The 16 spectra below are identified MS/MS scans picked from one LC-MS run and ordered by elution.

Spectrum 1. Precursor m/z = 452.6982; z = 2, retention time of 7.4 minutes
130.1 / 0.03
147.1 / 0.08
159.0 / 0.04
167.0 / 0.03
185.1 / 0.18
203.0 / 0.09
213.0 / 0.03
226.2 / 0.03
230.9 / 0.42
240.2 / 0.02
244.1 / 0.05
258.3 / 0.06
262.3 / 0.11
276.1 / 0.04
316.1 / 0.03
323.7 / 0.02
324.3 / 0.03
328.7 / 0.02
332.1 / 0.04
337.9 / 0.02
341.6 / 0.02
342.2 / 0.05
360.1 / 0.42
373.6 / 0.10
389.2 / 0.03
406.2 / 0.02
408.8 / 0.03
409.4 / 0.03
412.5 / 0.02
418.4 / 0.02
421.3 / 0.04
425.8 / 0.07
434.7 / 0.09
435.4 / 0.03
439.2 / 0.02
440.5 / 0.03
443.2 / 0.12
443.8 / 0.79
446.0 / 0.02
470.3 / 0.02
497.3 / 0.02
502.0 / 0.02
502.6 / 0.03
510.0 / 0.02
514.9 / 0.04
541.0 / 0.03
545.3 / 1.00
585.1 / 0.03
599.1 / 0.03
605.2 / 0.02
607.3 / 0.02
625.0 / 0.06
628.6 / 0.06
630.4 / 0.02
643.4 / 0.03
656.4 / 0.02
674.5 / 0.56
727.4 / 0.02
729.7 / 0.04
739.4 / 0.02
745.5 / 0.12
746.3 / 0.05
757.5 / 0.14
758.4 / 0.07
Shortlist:
  DDEPSVDK | 95%
Peak annotations:
147.1	y1
262.3	y2
545.3	y5
674.5	y6
230.9	b2
360.1	b3
643.4	b6
342.2	b3-H2O
439.2	b4-H2O
203.0	a2
332.1	a3
443.8	prec-H2O 2+

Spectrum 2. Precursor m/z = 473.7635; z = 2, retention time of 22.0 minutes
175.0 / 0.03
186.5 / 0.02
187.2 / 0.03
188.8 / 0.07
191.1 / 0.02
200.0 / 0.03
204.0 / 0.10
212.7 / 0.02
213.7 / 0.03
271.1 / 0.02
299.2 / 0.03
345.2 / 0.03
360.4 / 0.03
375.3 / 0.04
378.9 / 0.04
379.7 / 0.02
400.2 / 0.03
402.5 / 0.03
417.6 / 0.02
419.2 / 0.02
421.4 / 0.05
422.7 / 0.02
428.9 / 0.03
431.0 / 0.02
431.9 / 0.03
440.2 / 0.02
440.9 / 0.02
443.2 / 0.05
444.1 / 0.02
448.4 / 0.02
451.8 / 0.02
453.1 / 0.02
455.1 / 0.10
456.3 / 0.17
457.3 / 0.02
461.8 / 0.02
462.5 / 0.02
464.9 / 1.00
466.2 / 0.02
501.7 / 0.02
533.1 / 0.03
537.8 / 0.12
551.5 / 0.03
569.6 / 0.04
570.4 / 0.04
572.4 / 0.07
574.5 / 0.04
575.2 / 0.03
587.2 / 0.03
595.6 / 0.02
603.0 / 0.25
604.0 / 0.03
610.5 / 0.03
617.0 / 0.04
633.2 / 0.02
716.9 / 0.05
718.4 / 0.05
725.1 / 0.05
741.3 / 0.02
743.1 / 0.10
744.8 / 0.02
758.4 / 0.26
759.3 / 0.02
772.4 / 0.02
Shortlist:
  STGEVLGVGK | 90%
Peak annotations:
204.0	y2
572.4	y6
758.4	y8
587.2	b6
743.1	b8
456.3	b5-H2O or y5-NH3
464.9	prec-H2O 2+
759.3	y8 iso1

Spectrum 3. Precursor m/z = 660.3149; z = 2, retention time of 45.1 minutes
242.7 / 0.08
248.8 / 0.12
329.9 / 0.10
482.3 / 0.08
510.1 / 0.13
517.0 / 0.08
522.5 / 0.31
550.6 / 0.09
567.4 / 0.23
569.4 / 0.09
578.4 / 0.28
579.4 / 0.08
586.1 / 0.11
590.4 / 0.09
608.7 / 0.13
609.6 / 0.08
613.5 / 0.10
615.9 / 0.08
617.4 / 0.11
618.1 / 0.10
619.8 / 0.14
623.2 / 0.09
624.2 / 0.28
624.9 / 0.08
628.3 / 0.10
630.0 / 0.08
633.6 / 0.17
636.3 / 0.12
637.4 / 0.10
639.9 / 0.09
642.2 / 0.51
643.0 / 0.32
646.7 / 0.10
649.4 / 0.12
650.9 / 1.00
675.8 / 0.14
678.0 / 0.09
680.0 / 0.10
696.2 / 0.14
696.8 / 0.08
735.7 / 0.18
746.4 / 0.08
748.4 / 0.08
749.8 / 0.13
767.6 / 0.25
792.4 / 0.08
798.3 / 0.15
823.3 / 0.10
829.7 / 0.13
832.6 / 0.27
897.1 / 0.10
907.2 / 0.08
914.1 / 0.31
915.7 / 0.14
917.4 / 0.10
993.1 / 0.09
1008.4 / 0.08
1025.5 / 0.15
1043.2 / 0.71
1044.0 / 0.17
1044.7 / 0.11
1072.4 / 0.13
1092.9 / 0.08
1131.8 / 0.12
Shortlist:
  YLEM(ox)AEGYVTK | 99%
Peak annotations:
510.1	y4
567.4	y5
696.2	y6
914.1	y8
1043.2	y9
522.5	y9 2+
624.2	b5
1072.4	b9
650.9	prec-H2O 2+

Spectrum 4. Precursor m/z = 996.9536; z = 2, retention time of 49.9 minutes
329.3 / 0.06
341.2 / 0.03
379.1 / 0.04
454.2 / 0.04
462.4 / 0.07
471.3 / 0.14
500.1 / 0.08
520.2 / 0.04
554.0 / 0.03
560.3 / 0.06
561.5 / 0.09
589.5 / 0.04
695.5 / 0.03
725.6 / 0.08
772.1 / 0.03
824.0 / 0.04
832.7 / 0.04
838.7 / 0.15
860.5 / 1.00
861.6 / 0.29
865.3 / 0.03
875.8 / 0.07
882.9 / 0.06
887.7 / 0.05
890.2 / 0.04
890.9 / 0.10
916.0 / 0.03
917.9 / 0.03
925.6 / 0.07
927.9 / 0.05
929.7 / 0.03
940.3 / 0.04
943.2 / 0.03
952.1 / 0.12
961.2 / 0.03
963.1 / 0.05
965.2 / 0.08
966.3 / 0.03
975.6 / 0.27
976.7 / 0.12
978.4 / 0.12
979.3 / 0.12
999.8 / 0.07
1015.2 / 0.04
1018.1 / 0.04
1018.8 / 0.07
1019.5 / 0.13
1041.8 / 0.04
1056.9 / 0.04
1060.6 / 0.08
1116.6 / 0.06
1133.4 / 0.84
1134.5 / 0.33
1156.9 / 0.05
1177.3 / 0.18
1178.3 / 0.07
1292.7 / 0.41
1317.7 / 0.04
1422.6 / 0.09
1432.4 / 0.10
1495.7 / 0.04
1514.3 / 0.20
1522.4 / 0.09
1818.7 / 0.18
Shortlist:
  KDNLTEDSDDPSDVLC(pam)R | 90%
Peak annotations:
462.4	y3
561.5	y4
860.5	y7
975.6	y8
1177.3	y10
589.5	y10 2+
1292.7	y11
1522.4	y13
471.3	b4
1133.4	b10
1317.7	b12
1432.4	b13
1818.7	b16
341.2	b3-NH3
454.2	b4-NH3
1116.6	b10-NH3
861.6	y7 iso1
976.7	y8 iso1
1134.5	b10 iso1
1178.3	y10 iso1

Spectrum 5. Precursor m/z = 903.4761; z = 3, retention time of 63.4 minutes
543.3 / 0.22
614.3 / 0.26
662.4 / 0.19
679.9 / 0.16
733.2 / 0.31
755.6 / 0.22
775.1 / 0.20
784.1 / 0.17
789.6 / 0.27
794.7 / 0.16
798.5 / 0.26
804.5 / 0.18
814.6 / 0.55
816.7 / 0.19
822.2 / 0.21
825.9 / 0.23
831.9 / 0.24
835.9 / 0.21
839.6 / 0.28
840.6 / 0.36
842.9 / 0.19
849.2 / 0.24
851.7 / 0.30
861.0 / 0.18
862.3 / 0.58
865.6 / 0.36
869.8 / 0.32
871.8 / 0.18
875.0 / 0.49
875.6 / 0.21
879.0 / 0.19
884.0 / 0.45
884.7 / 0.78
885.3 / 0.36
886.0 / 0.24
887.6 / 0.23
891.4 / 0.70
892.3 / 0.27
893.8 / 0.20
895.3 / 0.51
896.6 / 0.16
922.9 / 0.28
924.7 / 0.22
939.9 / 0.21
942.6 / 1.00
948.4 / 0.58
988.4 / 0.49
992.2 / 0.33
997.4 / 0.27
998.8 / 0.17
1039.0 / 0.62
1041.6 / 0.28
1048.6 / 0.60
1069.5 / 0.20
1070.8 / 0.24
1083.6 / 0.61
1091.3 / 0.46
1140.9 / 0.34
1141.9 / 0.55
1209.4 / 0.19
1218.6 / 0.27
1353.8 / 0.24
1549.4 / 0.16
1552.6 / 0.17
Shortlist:
  VSIKTDATGDKEYTGTVQSIAPTAVR | 90%
Peak annotations:
543.3	y5
614.3	y6
814.6	y8
942.6	y9
1041.6	y10
861.0	y16 2+
1140.9	y22 2+
988.4	b10
755.6	b14 2+
784.1	b15 2+
884.0	b17 2+
948.4	b18 2+
1083.6	b21 2+
1218.6	b24 2+
798.5	b8-H2O
775.1	b15-H2O 2+
1209.4	b24-H2O 2+

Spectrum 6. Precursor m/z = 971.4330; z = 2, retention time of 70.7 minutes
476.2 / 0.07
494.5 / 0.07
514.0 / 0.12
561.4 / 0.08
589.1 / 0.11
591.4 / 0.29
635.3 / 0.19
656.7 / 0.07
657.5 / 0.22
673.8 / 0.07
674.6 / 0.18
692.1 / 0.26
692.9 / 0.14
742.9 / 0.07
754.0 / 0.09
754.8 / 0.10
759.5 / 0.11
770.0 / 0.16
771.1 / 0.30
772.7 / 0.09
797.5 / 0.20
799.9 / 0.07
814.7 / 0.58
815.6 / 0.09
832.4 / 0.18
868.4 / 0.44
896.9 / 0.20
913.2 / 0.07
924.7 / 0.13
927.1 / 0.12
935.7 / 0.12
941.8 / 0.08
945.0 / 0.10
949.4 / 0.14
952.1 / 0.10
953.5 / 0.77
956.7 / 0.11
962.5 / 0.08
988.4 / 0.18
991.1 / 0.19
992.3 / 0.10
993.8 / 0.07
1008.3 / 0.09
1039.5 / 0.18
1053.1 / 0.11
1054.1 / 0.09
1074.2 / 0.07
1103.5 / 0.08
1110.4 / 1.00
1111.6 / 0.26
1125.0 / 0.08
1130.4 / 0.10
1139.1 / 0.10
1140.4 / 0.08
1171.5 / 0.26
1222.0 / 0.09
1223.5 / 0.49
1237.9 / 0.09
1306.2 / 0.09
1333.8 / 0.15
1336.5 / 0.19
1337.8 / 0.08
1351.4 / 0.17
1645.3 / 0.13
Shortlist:
  DNDGGFIIGGQNYGQGSSR | 90%
Peak annotations:
591.4	y6
868.4	y8
1110.4	y11
1223.5	y12
1336.5	y13
771.1	y15 2+
832.4	b8
1074.2	b11
1351.4	b13
589.1	b6-NH3
1171.5	b12-NH3
962.5	prec-H2O 2+
1111.6	y11 iso1

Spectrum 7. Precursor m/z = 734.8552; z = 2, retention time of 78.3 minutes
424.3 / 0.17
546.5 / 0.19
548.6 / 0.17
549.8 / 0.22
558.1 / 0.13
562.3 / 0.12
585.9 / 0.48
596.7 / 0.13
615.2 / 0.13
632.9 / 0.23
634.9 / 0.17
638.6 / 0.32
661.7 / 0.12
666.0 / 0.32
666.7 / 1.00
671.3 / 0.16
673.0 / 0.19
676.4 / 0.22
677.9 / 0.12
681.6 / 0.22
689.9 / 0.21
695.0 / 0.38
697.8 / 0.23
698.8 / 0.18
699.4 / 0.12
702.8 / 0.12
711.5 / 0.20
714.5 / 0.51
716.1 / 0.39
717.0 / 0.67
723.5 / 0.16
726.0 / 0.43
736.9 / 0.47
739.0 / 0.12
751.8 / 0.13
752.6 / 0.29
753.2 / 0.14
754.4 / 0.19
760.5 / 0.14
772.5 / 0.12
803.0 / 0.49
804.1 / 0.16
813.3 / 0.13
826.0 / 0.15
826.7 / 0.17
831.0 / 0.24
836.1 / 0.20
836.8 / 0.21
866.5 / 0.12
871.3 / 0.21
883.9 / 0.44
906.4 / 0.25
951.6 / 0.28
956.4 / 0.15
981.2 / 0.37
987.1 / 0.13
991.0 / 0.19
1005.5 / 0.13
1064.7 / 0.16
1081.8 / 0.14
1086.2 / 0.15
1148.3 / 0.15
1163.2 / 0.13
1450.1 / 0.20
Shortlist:
  AGEM(ox)LDGIGGYTIR | 95%
Peak annotations:
666.0	y6
836.1	y8
632.9	b6
689.9	b7
803.0	b8
1163.2	b12-H2O
726.0	prec-H2O 2+
804.1	b8 iso1

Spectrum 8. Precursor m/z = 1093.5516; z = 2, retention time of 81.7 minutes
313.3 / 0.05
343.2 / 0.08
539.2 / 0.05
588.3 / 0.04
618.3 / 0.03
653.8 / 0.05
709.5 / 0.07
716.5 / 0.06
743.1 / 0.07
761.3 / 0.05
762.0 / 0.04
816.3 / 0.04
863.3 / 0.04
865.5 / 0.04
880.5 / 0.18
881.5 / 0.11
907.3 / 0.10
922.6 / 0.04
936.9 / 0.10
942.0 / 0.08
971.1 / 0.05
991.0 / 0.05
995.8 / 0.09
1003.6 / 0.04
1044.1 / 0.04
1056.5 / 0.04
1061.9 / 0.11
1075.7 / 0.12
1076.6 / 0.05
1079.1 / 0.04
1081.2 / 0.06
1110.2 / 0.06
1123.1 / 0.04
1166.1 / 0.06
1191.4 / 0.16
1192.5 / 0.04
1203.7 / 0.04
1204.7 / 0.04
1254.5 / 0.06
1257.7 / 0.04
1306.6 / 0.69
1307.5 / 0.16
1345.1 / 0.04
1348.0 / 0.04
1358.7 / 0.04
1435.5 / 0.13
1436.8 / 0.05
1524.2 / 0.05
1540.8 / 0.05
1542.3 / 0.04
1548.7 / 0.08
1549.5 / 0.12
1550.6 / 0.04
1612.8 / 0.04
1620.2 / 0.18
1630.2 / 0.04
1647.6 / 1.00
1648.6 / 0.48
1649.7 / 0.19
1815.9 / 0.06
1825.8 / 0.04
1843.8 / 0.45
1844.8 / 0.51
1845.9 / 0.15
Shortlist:
  C(pam)EAAQAAGRFDDEIVPVPVK | 99%
Peak annotations:
343.2	y3
539.2	y5
880.5	y8
1257.7	y11
1612.8	y15
942.0	y18 2+
1191.4	b11
1306.6	b12
1435.5	b13
1548.7	b14
1647.6	b15
1843.8	b17
1825.8	b17-H2O
1815.9	a17
881.5	y8 iso1
1192.5	b11 iso1
1307.5	b12 iso1
1648.6	b15 iso1
1844.8	b17 iso1

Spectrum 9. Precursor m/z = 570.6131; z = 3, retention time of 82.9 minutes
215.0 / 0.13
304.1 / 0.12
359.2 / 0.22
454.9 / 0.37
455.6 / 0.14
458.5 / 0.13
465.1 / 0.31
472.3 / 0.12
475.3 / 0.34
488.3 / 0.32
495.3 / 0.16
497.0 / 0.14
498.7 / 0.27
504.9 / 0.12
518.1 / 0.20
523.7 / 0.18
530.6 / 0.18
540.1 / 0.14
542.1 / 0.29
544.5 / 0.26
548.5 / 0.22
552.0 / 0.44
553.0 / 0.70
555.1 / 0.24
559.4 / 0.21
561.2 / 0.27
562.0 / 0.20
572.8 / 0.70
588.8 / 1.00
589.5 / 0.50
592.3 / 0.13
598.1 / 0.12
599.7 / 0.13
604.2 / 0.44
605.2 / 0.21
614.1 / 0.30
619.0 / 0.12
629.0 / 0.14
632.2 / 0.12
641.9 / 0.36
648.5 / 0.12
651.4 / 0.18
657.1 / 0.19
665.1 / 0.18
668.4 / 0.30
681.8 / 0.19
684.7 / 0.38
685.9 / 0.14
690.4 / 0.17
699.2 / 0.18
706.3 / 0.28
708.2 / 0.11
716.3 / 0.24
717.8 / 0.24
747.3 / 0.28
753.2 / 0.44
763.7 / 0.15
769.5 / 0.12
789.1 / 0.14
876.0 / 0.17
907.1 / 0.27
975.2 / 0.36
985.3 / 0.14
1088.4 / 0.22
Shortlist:
  EAVQEAHEVLENWR | 90%
Peak annotations:
475.3	y3
604.2	y4
542.1	y8 2+
641.9	y10 2+
706.3	y11 2+
488.3	b9-H2O 2+
605.2	y4 iso1

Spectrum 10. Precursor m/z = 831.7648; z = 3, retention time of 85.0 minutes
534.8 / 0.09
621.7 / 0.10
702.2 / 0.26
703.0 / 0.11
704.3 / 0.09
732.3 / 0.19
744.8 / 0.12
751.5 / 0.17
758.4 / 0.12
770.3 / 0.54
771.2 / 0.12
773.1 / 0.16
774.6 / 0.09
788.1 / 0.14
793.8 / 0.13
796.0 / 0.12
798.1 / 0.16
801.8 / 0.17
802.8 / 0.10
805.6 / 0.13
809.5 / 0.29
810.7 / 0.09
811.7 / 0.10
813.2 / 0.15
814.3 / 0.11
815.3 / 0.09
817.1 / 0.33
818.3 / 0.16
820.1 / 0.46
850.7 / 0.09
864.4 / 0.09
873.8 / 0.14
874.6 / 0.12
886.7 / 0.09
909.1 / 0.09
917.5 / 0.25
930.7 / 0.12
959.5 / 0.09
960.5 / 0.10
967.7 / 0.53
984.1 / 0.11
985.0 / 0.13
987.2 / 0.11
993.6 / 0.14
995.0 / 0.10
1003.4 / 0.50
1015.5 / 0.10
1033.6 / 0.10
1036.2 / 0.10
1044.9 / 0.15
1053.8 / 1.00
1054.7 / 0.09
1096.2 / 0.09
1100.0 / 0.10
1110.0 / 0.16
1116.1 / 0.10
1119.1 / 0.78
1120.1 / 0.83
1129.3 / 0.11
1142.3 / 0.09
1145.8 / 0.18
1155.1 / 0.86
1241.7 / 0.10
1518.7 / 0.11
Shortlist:
  NAAMTATSIDDKLKSENALTGTLK | 90%
Peak annotations:
1033.6	y10
702.2	y13 2+
817.1	y15 2+
873.8	y16 2+
967.7	y18 2+
1003.4	y19 2+
1053.8	y20 2+
1119.1	y21 2+
1155.1	y22 2+
770.3	y22 3+
774.6	b15 2+
1015.5	y10-H2O

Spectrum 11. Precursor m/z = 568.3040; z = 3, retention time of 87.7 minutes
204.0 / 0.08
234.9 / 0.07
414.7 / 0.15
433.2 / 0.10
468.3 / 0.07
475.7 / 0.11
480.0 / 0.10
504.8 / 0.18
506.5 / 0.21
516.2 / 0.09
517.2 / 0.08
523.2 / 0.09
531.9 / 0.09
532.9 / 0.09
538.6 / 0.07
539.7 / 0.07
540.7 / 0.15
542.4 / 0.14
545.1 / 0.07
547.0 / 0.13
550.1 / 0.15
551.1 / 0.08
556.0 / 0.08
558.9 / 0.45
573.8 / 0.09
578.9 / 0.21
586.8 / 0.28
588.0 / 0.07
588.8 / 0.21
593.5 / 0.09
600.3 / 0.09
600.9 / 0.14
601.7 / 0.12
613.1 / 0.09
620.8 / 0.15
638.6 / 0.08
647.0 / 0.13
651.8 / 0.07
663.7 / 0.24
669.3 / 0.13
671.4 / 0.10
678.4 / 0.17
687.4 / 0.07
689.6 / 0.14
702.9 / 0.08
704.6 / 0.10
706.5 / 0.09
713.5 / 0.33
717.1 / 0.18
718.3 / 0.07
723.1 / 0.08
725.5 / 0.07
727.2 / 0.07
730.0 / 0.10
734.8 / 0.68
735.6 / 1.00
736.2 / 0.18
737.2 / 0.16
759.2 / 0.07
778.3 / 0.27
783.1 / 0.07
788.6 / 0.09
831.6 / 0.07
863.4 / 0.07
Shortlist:
  FSIDPNVVIAEEGGKK | 90%
Peak annotations:
831.6	y8
620.8	y12 2+
678.4	y13 2+
734.8	y14 2+
593.5	b11 2+

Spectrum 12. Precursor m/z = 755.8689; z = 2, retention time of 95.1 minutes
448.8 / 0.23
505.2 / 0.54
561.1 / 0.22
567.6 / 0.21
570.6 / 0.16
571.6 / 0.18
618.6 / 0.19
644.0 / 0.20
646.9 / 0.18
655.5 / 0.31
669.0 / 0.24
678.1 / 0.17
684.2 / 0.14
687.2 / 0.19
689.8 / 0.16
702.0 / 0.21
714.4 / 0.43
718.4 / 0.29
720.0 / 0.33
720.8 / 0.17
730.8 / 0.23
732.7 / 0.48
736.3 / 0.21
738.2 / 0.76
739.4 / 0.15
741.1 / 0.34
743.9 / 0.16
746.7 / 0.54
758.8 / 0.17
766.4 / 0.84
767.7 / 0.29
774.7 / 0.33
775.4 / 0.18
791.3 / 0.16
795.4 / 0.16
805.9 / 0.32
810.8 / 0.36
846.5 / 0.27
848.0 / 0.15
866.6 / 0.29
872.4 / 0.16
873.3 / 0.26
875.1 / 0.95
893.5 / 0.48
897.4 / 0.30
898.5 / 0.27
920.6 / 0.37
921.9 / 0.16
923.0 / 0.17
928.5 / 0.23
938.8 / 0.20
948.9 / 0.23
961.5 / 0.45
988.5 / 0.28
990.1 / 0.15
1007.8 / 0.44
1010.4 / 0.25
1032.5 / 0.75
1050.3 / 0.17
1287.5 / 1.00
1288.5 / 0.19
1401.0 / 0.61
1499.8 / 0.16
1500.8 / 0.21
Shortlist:
  EGYEADDIIGTLSK | 90%
Peak annotations:
505.2	y5
618.6	y6
846.5	y8
961.5	y9
1032.5	y10
893.5	b8
988.5	b9-H2O
746.7	prec-H2O 2+

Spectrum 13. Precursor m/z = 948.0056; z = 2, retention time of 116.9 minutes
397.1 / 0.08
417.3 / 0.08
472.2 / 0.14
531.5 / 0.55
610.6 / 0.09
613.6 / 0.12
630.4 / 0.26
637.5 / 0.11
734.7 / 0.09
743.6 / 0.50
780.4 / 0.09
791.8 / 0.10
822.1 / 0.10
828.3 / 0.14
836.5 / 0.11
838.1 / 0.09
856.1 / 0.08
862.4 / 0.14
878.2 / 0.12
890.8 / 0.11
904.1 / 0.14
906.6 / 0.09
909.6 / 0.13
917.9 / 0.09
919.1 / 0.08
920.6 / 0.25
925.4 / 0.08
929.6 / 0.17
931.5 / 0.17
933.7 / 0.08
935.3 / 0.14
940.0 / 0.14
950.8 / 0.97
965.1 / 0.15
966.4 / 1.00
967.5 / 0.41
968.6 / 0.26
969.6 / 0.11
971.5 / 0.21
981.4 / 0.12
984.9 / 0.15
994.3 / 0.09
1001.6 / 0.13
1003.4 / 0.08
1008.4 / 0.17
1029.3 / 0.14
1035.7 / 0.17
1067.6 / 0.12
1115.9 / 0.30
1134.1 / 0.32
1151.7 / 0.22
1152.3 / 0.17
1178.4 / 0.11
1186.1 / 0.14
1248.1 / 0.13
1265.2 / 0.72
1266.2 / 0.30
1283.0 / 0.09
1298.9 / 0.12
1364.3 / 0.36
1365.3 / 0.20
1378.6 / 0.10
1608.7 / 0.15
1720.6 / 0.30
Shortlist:
  (pyro)-QIAENAGLEGSVIVNELR | 90%
Peak annotations:
417.3	y3
531.5	y4
630.4	y5
743.6	y6
929.6	y8
1115.9	y10
780.4	b8
909.6	b9
966.4	b10
1720.6	b17
397.1	a4
967.5	b10 iso1

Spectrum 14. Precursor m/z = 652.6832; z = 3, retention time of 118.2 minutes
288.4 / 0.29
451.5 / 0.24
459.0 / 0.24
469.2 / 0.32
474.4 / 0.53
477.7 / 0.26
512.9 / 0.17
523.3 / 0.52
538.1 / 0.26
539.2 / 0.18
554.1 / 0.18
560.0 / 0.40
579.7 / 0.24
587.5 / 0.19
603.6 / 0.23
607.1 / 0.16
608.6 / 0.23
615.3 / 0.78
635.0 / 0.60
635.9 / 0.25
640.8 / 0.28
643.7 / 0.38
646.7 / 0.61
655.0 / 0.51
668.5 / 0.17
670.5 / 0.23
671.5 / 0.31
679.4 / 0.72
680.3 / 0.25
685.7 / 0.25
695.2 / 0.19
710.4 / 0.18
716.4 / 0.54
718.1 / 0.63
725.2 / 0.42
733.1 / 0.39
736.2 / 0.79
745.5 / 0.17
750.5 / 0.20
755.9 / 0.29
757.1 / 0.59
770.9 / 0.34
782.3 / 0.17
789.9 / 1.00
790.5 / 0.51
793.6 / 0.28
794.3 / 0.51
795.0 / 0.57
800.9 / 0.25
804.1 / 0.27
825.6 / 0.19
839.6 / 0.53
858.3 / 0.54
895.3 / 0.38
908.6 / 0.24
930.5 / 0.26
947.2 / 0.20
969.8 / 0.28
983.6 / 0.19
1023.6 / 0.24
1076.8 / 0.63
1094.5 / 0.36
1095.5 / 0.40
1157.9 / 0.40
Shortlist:
  QLEDLEALEAKLEGEIR | 99%
Peak annotations:
288.4	y2
474.4	y4
603.6	y5
716.4	y6
523.3	y9 2+
1157.9	y10
579.7	y10 2+
615.3	y11 2+
679.4	y12 2+
736.2	y13 2+
793.6	y14 2+
858.3	y15 2+
710.4	b6-H2O
1023.6	b9-H2O
668.5	b12-H2O 2+

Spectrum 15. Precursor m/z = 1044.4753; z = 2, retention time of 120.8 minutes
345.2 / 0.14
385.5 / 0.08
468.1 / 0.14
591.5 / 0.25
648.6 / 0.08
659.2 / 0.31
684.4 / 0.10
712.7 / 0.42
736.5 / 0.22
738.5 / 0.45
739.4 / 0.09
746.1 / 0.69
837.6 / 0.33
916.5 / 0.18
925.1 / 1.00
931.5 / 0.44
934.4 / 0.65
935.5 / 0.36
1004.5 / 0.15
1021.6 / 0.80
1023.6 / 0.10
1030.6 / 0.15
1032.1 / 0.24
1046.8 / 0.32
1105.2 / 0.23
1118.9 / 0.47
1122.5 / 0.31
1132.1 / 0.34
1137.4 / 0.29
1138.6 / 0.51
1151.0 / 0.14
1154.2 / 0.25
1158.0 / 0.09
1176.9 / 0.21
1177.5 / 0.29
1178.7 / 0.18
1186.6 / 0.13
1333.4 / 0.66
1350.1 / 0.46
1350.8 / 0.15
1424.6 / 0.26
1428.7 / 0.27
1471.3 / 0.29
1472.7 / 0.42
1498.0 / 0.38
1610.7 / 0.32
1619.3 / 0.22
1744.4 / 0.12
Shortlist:
  SIEDGDFFENPVFMDGIR | 90%
Peak annotations:
345.2	y3
591.5	y5
738.5	y6
837.6	y7
934.4	y8
1177.5	y10
736.5	y12 2+
916.5	y8-H2O
1030.6	y9-H2O
1137.4	b10-NH3
1610.7	b14-H2O
739.4	y6 iso1
935.5	y8 iso1
1178.7	y10 iso1

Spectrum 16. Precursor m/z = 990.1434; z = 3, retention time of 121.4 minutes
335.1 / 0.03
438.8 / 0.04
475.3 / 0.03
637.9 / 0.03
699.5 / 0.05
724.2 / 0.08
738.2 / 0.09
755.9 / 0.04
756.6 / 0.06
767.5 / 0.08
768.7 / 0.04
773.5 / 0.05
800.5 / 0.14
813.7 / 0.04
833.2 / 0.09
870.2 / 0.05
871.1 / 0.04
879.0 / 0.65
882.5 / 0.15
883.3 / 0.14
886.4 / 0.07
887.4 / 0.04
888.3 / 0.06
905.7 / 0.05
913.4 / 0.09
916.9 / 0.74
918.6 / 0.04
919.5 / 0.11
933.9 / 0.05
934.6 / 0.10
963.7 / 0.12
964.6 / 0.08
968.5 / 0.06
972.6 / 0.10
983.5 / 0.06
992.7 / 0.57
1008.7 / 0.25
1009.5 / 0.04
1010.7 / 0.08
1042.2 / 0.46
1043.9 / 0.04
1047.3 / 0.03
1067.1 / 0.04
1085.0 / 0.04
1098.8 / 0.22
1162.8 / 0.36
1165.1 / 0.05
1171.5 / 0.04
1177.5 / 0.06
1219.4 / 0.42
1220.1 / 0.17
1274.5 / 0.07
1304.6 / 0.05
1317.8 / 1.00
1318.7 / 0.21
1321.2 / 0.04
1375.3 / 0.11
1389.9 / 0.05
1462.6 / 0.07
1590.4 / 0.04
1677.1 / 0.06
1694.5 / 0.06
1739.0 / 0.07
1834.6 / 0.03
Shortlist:
  GYNPVNQIVGYVMSGDPTYITSHNDAR | 90%
Peak annotations:
475.3	y4
800.5	y7
913.4	y8
1177.5	y10
1274.5	y11
637.9	y11 2+
724.2	y13 2+
767.5	y14 2+
833.2	y15 2+
882.5	y16 2+
963.7	y17 2+
992.7	y18 2+
1042.2	y19 2+
1098.8	y20 2+
1162.8	y21 2+
1219.4	y22 2+
1317.8	y24 2+
879.0	y24 3+
916.9	y25 3+
335.1	b3
773.5	b7
886.4	b8
1085.0	b20 2+
983.5	y18-H2O 2+
968.5	b9-NH3

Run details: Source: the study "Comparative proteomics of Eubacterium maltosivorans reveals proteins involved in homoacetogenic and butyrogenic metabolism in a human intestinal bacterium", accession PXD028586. Sample species: Eubacterium maltosivorans. The sample: material: cells; time: late exponential phase. Digestion protease: trypsin. The spectra come from LTQ Orbitrap, and fragmentation was by CID. Expect fragment mass errors of up to 0.5 m/z.